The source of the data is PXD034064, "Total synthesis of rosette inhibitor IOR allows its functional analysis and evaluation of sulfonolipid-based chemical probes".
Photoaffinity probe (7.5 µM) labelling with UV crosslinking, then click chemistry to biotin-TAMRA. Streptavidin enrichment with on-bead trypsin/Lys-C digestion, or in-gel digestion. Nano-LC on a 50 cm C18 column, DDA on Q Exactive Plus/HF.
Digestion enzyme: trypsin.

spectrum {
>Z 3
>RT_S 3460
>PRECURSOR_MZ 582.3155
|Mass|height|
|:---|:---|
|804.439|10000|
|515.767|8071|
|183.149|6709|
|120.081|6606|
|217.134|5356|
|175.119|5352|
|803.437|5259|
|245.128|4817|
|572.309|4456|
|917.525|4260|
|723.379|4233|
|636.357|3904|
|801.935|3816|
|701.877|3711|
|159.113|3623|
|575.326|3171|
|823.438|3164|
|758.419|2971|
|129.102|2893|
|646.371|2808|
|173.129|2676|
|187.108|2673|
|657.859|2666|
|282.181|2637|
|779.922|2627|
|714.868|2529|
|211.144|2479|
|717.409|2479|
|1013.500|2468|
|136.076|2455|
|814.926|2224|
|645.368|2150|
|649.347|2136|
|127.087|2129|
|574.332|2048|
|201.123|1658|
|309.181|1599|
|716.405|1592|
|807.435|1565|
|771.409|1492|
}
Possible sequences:
1. VSLMK[Carbamyl]IPSRDELASR (85%)
Chemical formula: C73H129N23O24S
Theoretical neutral mass: 1743.9302 Da
Explained intensity: 46%
Backbone bonds with an ion: 7 of 14
Protein: Eukaryotic translation initiation factor 3 subunit B (PTSG_00926, F2TXW4)
Precursor neutral mass: 1743.925 Da
Residues whose order the peaks leave open: P7-S14
Identified fragments:
y9(2+)	515.767
int. IP-28	183.149
y1	175.119
y10(2+)	572.309
y12(2+)	723.379
a2	159.113
y14(2+)	823.438
int. SL-28	173.129
b2	187.108
y11(2+)	657.859
b3-18	282.181
y13(2+)	779.922
y12-17(2+)	714.868
int. IP	211.144
y9-17	1013.500
y14-17(2+)	814.926
y11-17(2+)	649.347
int. SL	201.123
y13-17(2+)	771.409